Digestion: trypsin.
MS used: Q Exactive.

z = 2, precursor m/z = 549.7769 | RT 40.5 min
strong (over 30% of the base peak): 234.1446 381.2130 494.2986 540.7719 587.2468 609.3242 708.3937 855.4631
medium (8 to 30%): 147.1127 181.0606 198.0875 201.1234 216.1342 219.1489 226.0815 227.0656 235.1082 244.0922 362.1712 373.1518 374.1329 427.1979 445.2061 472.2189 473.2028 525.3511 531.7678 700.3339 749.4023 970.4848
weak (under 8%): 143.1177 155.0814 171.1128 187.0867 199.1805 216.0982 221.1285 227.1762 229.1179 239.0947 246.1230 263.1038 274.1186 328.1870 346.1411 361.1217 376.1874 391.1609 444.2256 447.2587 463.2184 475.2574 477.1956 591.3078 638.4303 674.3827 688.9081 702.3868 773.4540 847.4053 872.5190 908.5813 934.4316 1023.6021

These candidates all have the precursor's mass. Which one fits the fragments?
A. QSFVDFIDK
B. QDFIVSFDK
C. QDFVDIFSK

Choose C, QDFVDIFSK. A count of matched b and y ions gives 3 for A, 6 for B and 10 for C.

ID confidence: 99%
Explained peaks:
147.1127,y1
234.1446,y2
381.2130,y3
494.2986,y4
609.3242,y5
708.3937,y6
855.4631,y7
970.4848,y8
244.0922,b2
391.1609,b3
216.1342,y2-18
591.3078,y5-18
226.0815,b2-18
227.0656,b2-17
373.1518,b3-18
374.1329,b3-17
472.2189,b4-18
473.2028,b4-17
587.2468,b5-18
700.3339,b6-18
847.4053,b7-18
934.4316,b8-18
216.0982,a2
540.7719,parent-18(2+)
201.1234,DI-28 internal
229.1179,DI internal
235.1082,FS internal
263.1038,DF internal
328.1870,VDI internal
362.1712,DFV internal
376.1874,DIF internal
463.2184,DIFS internal
475.2574,FVDI internal
477.1956,DFVD internal